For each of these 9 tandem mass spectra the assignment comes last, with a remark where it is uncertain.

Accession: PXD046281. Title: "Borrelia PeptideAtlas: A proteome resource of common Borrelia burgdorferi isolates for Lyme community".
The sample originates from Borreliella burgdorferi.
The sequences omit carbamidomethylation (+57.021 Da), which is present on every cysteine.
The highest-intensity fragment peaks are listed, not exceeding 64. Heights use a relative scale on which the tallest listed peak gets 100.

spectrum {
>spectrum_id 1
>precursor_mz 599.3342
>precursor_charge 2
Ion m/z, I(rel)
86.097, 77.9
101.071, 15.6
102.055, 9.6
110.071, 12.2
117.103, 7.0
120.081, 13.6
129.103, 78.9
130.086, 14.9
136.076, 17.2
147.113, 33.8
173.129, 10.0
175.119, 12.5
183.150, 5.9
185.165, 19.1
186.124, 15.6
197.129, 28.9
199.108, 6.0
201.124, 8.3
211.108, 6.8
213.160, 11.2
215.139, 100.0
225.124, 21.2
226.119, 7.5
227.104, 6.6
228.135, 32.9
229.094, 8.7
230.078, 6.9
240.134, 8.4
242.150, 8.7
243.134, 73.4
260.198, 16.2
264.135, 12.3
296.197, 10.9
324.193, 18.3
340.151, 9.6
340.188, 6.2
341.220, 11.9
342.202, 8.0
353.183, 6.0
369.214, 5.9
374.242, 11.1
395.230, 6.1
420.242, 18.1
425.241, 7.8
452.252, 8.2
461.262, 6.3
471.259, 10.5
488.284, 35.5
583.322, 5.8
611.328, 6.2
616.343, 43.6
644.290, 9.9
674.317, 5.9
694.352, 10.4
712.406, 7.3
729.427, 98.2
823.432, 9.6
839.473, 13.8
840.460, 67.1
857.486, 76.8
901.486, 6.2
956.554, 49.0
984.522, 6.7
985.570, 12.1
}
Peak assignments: y1 +K = 147.11, y3 +IN = 374.24, y5 +NQ = 616.34, y6 +I = 729.43, y8 +QK = 985.57, y1-H2O = 129.10, y1-NH3 = 130.09, y6-NH3 = 712.41, L/I immonium = 86.10, Q immonium = 101.07
ID: N(deam)PQKINQINK (90%); NPQKINQINK isolated at M+1 (10%)
Either deamidation, or the instrument picked a heavier isotope.
Modified residues: deamidation on N1
Measured neutral mass: 1196.654 Da
Order not fixed by the main ion series: N1-P2, Q3-K4, N6-Q7, I8-N9

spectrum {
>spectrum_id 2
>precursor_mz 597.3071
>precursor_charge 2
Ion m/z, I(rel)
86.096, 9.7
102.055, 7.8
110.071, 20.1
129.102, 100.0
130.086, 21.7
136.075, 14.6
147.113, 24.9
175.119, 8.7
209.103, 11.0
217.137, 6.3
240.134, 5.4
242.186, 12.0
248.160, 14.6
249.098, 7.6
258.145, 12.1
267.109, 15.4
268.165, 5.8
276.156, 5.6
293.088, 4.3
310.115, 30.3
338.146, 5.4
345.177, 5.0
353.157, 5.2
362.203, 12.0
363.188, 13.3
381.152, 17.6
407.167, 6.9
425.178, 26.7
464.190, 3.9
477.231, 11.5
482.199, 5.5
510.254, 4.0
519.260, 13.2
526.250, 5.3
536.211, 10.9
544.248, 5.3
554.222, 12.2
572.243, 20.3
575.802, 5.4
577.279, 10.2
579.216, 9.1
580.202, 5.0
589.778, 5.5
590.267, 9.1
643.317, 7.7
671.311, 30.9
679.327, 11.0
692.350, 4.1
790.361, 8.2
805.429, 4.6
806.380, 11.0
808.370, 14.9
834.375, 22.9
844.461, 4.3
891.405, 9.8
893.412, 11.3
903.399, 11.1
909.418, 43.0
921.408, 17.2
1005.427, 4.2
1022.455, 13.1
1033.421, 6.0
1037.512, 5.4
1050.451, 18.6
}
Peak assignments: none
ID: unassigned
Measured neutral mass: 1192.600 Da

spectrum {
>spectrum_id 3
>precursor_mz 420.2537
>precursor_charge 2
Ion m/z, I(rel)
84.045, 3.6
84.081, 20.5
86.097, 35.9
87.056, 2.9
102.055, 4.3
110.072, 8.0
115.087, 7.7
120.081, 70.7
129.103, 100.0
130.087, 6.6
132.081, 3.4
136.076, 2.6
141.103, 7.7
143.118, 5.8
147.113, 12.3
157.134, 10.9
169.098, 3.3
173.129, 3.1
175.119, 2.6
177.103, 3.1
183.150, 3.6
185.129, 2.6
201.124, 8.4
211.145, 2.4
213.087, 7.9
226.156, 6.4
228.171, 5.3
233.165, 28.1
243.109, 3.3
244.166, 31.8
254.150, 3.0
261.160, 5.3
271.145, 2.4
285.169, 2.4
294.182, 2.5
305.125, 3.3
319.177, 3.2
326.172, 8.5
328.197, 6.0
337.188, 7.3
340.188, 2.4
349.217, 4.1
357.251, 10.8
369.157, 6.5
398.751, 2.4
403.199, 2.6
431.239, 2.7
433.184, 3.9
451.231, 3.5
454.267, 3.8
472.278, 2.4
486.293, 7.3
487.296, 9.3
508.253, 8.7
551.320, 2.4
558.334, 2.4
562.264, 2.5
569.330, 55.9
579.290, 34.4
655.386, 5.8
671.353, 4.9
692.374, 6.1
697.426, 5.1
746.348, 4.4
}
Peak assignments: y1 +K = 147.11, y2 +P = 244.17, y3 +L = 357.25, y4 +D = 472.28, y5 +P = 569.33, y5++ = 285.17, y6 +K = 697.43, y6++ = 349.22, y1-H2O = 129.10, y1-NH3 = 130.09, y2-H2O = 226.16, y4-H2O = 454.27, y5-H2O = 551.32, int PDL = 326.17, K-NH3 immonium = 84.08, L/I immonium = 86.10
ID: (ac)-VKPDLPK isolated at M+1 (90%)
Modified residues: acetylation on the N-terminus
Measured neutral mass: 838.493 Da (M+1 peak)
Order not fixed by the main ion series: none

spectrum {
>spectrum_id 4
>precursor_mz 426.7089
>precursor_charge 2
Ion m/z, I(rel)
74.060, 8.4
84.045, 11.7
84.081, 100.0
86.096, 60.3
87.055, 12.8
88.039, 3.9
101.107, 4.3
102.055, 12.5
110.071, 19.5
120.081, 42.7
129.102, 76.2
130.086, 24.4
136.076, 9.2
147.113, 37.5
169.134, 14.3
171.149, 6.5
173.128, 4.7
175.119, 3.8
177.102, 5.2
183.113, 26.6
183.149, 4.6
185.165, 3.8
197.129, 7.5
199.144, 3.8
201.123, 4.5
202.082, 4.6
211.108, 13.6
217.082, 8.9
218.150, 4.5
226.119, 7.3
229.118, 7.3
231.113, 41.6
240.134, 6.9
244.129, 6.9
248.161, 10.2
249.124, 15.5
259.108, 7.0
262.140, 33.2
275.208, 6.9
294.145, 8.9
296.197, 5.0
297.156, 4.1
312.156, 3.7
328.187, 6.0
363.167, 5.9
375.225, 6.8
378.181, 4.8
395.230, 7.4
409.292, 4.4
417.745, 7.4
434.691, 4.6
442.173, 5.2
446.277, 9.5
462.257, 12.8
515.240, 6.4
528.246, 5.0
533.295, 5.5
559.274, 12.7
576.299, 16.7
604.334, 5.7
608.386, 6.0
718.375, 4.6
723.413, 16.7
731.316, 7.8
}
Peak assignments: none
ID: no reliable match
Measured neutral mass: 851.403 Da

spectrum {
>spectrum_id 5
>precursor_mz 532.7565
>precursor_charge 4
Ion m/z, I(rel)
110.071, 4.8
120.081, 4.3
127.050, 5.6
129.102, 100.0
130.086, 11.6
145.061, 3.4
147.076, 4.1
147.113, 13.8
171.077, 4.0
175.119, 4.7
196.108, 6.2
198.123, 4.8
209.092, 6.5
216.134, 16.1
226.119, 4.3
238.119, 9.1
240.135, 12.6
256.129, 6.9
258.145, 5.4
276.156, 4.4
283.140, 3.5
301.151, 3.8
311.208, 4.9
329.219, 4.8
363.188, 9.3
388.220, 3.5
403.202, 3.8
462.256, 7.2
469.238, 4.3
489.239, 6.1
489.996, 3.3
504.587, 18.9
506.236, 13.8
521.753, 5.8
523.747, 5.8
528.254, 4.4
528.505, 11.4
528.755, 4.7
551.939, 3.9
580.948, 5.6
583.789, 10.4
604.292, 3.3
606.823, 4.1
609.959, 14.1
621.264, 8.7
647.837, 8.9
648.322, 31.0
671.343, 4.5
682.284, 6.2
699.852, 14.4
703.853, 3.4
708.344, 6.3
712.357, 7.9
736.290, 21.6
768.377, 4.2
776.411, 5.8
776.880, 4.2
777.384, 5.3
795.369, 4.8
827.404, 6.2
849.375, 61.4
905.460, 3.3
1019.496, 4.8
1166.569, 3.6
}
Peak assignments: none
ID: unknown
Measured neutral mass: 2126.997 Da

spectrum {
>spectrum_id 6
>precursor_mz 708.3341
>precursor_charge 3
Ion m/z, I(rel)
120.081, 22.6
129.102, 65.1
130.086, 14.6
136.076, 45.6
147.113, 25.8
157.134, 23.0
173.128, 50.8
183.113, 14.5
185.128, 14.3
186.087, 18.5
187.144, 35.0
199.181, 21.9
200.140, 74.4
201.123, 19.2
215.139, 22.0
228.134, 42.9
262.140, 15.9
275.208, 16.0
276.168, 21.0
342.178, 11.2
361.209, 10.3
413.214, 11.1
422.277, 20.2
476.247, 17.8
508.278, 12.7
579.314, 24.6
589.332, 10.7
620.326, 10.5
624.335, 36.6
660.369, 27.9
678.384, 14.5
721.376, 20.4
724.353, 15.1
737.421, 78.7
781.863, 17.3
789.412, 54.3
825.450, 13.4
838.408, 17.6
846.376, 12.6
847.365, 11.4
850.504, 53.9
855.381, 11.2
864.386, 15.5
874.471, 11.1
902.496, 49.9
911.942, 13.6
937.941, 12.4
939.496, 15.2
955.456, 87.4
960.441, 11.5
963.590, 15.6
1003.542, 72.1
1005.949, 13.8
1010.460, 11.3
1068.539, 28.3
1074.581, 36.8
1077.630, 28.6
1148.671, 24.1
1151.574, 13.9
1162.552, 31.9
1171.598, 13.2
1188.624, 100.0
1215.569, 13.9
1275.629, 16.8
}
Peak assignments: none
ID: none found
Measured neutral mass: 2121.980 Da

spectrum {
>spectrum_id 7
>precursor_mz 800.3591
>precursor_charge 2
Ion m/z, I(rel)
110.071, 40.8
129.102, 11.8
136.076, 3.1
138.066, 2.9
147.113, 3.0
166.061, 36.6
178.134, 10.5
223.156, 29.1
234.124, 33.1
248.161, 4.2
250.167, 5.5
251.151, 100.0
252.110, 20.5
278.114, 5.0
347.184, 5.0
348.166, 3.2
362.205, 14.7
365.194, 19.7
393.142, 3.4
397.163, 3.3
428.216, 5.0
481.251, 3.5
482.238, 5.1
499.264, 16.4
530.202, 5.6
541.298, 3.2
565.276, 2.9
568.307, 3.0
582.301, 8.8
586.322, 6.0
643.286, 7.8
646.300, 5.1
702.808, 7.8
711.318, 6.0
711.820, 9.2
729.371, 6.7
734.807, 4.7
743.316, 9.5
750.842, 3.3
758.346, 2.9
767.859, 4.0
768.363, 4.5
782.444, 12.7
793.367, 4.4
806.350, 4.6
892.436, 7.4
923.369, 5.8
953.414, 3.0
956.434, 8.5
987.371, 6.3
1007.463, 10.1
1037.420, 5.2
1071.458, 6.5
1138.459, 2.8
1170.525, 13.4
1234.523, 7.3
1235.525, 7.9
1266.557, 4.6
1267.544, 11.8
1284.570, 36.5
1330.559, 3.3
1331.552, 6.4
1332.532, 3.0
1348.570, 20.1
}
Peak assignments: y1 +K = 147.11, y2 +T = 248.16, y3 +N = 362.21, y4 +H = 499.26, y5 +M(ox) = 646.30, y6 +F = 793.37, y7 +Y = 956.43, y8 +D = 1071.46, y9 +Y = 1234.52, y10 +N = 1348.57, y11++ +H = 743.32, b2 +LH = 251.15, b3 +N = 365.19, b5 +YD = 643.29, b6 +Y = 806.35, b7 +F = 953.41, y1-H2O = 129.10, y4-H2O = 481.25, y4-NH3 = 482.24, y5-CH4SO = 582.30, y6-CH4SO = 729.37, y7-CH4SO = 892.44, y8-CH4SO = 1007.46, y9-CH4SO = 1170.53, y10-CH4SO = 1284.57, y10-H2O = 1330.56, y11-CH4SO++ = 711.32, y11-NH3++ = 734.81, b3-H2O = 347.18, b3-NH3 = 348.17, a2 = 223.16, parent-CH4SO++ = 767.86, int HN = 252.11, int NY = 278.11, int NYD = 393.14, int HNYD = 530.20, H immonium = 110.07, Y immonium = 136.08, y11-CH4SO++ iso1 = 711.82, parent-CH4SO++ iso1 = 768.36, y9 iso1 = 1235.53, y10-H2O iso1 = 1331.55
ID: LHNYDYFM(ox)HNTK isolated at M+1 (99%)
Modified residues: oxidation on M8
Measured neutral mass: 1598.704 Da (M+1 peak)
Order not fixed by the main ion series: none

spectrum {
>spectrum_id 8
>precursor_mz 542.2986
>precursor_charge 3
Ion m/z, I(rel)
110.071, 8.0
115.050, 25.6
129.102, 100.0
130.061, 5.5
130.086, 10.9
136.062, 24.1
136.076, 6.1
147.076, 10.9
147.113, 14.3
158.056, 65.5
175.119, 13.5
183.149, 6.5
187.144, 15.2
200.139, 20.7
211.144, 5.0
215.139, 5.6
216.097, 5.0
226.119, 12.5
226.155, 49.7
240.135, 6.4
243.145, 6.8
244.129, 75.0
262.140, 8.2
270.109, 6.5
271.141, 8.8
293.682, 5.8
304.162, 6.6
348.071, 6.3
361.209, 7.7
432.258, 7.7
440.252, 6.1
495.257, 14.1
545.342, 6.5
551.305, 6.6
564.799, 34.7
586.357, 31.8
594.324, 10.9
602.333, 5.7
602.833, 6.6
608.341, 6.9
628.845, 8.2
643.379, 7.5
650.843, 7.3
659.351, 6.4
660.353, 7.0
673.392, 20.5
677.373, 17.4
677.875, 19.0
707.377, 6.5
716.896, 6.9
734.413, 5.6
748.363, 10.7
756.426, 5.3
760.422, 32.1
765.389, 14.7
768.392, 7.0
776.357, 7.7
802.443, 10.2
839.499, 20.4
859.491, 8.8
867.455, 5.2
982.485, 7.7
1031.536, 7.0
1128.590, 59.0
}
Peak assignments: none
ID: no reliable match
Measured neutral mass: 1623.874 Da

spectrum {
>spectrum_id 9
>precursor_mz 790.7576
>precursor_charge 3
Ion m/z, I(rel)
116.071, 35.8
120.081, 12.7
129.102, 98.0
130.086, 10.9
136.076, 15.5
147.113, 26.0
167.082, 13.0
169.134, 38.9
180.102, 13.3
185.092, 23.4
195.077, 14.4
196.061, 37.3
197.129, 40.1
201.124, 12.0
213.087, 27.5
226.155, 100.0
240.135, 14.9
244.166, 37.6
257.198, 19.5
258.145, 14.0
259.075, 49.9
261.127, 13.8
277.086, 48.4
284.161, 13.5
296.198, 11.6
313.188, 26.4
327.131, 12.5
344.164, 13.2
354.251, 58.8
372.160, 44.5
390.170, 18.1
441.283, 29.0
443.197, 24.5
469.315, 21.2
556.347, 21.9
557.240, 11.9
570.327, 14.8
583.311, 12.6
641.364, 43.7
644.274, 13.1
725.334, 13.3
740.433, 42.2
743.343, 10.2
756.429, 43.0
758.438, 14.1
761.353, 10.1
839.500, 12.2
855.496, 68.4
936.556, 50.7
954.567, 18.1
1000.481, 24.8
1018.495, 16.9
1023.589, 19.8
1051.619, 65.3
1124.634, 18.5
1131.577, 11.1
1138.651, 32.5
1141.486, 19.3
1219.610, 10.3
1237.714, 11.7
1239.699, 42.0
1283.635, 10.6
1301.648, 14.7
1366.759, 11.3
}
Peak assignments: y1 +P = 116.07, y2 +K = 244.17, y4 +PK = 469.32, y5 +S = 556.35, y7 +AE = 756.43, y8 +V = 855.50, y9 +V = 954.57, y10 +P = 1051.62, y11 +S = 1138.65, y12 +T = 1239.70, b2 +EM(ox) = 277.09, b3 +L = 390.17, b7 = 761.35, b9 +KE = 1018.50, b10 +L = 1131.58, y2-H2O = 226.16, y3-H2O = 354.25, y9-H2O = 936.56, b2-CH4SO = 213.09, b2-H2O = 259.08, b3-H2O = 372.16, b4-H2O = 443.20, b5-H2O = 557.24, b6-H2O = 644.27, b7-H2O = 743.34, b9-H2O = 1000.48, b12-H2O = 1301.65, int SP-H2O = 167.08, int PV-CO = 169.13, int SP = 185.09, int PV = 197.13, int KE-H2O = 240.14, int KK = 257.20, int KE = 258.15, int M(ox)L = 261.13, int SPV = 284.16, int PVV = 296.20, int SPK = 313.19, int SPKK = 441.28, int PVVAES = 583.31
ID: EM(ox)LANSVKELTSPVVAESPKKP (99%)
Modified residues: oxidation on M2
Protein: Outer surface protein C (ospC, Q44977)
Taxon: Borreliella burgdorferi
Measured neutral mass: 2369.251 Da
Order not fixed by the main ion series: E1-M2, A4-V7, K8-E9, A16-E17, P19-K20